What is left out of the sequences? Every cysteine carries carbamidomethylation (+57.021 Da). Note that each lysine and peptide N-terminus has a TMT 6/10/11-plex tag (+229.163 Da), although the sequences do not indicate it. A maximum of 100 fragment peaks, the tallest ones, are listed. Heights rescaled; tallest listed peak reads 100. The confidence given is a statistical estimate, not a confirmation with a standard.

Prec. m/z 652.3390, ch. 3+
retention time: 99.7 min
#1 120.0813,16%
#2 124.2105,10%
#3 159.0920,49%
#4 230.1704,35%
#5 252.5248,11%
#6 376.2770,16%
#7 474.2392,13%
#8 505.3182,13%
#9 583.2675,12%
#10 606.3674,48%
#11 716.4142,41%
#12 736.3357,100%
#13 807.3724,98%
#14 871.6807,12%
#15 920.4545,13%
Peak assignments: y1 +K at 376.2770, y2 +E at 505.3182, y3 +T at 606.3674, b2 +ED at 474.2392, b4 +FD at 736.3357, b5 +A at 807.3724, b6 +I at 920.4545, F immonium at 120.0813, W immonium at 159.0920, intact tag at 230.1704
Sequences that fit:
* EDFDAIVSGWTEK [high, 99%]
PTMs: only the fixed ones
Chemical formula: C83[13C]8H137N17[15N]2O28
Calculated mass: 1954.0090 Da
Mass error: -7.0 ppm
Matched intensity: 82%
Bonds covered: 7 of 12
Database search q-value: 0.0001
Protein's organism: Danio rerio
Neutral mass: 1953.995 Da
Order taken from the database: E1-D2, F3-D4, V7-W10

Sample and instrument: Organism of origin: Danio rerio. Conditions of this sample: material: liver; time: 21 days exposure. Proteins were subjected to digestion with trypsin. MS/MS acquired on Q Exactive.